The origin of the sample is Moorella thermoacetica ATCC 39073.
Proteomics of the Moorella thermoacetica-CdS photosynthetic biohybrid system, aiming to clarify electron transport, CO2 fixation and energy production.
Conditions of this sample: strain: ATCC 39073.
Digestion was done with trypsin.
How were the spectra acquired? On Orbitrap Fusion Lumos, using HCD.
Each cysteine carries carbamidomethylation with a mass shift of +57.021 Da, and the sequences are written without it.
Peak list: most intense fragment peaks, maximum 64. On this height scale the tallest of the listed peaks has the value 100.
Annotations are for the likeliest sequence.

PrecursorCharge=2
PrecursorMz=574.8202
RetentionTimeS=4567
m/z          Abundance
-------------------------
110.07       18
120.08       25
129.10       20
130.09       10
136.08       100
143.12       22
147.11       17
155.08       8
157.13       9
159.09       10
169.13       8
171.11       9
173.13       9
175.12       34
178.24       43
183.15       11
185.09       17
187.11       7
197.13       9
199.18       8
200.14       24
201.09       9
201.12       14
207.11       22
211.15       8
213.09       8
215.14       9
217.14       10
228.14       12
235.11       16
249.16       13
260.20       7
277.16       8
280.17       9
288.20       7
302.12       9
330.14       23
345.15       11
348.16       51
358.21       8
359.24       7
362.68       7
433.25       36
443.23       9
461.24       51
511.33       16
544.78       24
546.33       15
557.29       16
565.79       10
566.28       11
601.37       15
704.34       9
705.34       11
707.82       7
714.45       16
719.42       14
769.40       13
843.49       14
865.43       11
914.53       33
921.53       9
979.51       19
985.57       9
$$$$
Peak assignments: 175.12: y1 | 288.20: y2 | 359.24: y3 | 601.37: y5 | 714.45: y6 | 843.49: y7 | 914.53: y8 | 985.57: y9 | 235.11: b2 | 207.11: a2 | 136.08: imm(Y)
Best candidate: YAAEIIEALR
ID confidence: firm
Precursor mass error: +1.8 ppm | Bonds covered: 8 of 9 | Specificity: one end was not made by the enzyme